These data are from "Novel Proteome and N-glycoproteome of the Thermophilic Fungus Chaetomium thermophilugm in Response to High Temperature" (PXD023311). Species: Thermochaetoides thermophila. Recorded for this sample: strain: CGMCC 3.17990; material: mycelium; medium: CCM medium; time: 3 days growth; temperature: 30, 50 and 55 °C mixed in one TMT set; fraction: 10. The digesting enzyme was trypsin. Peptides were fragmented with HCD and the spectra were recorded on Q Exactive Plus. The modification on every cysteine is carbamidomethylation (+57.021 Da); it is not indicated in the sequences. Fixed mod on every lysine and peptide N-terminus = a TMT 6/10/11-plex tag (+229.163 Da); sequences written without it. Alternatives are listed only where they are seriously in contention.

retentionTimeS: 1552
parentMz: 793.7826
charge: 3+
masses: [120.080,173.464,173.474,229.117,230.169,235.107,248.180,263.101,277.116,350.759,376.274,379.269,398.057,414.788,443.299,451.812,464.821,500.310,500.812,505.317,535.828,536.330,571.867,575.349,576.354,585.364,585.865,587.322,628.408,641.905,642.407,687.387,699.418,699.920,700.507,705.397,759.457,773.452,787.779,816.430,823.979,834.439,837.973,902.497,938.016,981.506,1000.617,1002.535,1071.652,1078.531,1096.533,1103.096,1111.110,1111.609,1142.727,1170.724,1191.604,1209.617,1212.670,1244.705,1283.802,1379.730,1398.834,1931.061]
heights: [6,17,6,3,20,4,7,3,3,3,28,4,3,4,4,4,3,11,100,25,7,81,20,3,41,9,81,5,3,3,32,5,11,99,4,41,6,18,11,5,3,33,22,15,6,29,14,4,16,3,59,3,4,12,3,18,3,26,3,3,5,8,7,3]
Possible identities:
#1 KLGAGDAVIDFEEAEK [high, 99%]
Calculated mass: 2378.3302 Da
Precursor mass error: -1.8 ppm
Cleavages seen: 14 of 15
Source protein: ARF GTPase activator-like protein (CTHT_0038820, G0S3T9)
Residues: 260-275
Taxon: Chaetomium thermophilum
Observed mass: 2378.326 Da
Order taken from the database: K1-L2
Ions assigned: {"120.08": "immonium F", "229.12": "int(ID)", "230.17": "cleaved tag", "235.11": "int(DF-CO)", "263.10": "int(DF)", "277.12": "int(FE)", "350.76": "b2²⁺", "376.27": "y1", "379.27": "b3²⁺", "414.79": "b4²⁺", "443.30": "b5²⁺", "500.81": "b6²⁺", "505.32": "y2", "536.33": "b7²⁺", "576.35": "y3", "585.87": "b8²⁺", "642.41": "b9²⁺", "687.39": "y4-H2O", "699.92": "b10²⁺", "700.51": "b2", "705.40": "y4", "773.45": "b11²⁺", "787.78": "prec-H2O³⁺", "816.43": "y5-H2O", "834.44": "y5", "837.97": "b12²⁺", "902.50": "b13²⁺", "938.02": "b14²⁺", "981.51": "y6", "1000.62": "b6", "1002.54": "b15²⁺", "1071.65": "b7", "1078.53": "y7-H2O", "1096.53": "y7", "1142.73": "a8", "1170.72": "b8", "1191.60": "y8-H2O", "1209.62": "y8", "1283.80": "b9", "1379.73": "y10", "1398.83": "b10"}